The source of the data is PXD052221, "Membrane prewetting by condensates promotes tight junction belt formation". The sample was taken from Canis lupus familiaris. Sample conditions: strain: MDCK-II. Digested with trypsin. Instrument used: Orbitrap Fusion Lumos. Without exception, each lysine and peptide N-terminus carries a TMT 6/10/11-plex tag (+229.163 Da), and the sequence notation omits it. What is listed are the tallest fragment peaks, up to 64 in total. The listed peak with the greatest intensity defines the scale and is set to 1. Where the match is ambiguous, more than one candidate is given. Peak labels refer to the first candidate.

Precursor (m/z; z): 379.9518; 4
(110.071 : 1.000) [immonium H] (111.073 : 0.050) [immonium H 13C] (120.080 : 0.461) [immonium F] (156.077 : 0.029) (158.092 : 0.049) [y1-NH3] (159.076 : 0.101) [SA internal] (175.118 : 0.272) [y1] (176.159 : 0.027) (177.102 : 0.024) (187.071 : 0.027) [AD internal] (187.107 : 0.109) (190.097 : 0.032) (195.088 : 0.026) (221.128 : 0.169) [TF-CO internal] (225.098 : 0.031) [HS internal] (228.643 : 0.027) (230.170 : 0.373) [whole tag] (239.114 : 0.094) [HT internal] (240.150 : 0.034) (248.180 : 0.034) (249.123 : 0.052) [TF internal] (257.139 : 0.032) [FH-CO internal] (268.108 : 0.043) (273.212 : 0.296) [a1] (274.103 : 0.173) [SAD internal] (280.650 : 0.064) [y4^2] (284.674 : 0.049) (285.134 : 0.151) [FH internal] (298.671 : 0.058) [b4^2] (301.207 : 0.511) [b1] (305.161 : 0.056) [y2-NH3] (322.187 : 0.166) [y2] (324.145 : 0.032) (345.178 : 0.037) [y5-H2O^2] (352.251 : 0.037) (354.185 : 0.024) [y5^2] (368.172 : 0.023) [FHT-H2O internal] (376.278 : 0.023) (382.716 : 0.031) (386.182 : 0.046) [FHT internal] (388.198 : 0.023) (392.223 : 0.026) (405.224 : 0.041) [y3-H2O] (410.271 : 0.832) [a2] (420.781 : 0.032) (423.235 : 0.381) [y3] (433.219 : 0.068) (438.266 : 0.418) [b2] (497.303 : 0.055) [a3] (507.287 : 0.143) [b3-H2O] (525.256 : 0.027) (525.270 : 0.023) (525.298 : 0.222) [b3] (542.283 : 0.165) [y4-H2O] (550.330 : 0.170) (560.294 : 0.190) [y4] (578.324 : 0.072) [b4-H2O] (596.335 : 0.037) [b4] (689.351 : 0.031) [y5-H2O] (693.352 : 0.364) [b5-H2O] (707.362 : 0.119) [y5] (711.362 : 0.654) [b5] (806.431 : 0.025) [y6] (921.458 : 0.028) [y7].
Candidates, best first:
1. AHSADVFHTFR | firm, 99%
Monoisotopic mass: 1515.7786 Da
Intensity explained: 90%
Bonds covered: 10 of 10